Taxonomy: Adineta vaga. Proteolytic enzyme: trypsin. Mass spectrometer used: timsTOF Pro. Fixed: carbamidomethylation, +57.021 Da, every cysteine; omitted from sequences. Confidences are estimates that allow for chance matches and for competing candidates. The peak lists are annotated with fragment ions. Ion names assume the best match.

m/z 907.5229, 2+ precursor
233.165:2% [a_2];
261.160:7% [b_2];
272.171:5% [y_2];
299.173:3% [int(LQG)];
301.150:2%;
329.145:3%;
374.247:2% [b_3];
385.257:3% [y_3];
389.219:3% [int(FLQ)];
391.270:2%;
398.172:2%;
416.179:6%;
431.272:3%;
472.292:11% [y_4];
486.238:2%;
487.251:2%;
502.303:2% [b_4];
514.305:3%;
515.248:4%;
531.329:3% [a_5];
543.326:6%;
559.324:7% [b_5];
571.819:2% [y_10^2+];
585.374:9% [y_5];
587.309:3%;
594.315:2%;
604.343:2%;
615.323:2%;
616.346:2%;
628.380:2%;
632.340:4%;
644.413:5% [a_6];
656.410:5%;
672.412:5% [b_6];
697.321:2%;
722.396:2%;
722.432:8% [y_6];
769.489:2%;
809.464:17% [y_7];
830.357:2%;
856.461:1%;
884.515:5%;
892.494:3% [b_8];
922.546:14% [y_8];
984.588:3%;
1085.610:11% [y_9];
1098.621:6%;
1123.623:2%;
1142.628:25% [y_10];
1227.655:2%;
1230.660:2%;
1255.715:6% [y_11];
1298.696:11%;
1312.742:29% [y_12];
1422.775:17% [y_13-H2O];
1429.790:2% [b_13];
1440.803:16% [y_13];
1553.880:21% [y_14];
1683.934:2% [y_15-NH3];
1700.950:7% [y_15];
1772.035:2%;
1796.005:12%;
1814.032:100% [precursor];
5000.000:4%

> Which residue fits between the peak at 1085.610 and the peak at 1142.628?
The gap amounts to 57.018; the matching residue is glycine (G) at residue mass 57.021.

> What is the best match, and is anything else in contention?
LFLQGLGYISHLSIPR
Estimated probability: 0.99

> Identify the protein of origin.
Uncharacterized protein (EDS130_LOCUS13348, A0A814EKX2, Adineta ricciae), residues 312 to 327; the same sequence is also encoded elsewhere (other genes: 1).

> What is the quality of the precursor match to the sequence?
Theory gives m/z 907.5198; the error is then +3.4 ppm.

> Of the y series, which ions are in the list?
y2, y3, y4, y5, y6, y7, y8, y9, y10, y11, y12, y13, y14 and y15.

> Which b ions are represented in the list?
b2, b3, b4, b5, b6, b8 and b13.